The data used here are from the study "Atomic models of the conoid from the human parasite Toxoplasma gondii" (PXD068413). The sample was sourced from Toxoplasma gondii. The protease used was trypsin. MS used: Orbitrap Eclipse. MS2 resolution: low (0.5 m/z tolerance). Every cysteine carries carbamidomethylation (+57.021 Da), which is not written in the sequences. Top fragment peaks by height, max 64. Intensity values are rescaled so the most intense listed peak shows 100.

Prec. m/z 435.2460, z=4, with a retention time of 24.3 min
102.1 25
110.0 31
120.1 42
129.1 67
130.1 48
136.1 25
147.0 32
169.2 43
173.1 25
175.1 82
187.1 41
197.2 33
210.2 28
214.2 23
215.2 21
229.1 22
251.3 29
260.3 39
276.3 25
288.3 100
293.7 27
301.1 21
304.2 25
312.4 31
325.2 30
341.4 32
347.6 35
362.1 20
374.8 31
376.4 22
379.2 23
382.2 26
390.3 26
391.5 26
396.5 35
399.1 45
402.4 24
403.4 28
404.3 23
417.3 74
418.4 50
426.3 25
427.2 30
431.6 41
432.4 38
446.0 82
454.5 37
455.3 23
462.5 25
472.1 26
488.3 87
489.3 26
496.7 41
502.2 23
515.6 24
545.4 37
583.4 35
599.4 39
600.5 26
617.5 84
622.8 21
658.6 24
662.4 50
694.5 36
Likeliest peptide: GSRPGKPVQLTEAEIR (secure, 99%)
Error: +0.9 ppm; Intensity explained: 25%; Cleavages seen: 9 of 15; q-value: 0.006; Source protein: Serine/threonine-protein phosphatase (TGME49_310700, A0A125YY13); Position in protein: 20-35; Organism: Toxoplasma gondii; Stretches of unproven order: G1-R3, P4-K6, P7-V8, L10-T11
Fragment annotation:
* 175.1 = y1
* 288.3 = y2
* 301.1 = b3
* 390.3 = b8²⁺
* 417.3 = y3
* 454.5 = b9²⁺
* 488.3 = y4
* 489.3 = y4 M+1
* 583.4 = b6
* 617.5 = y5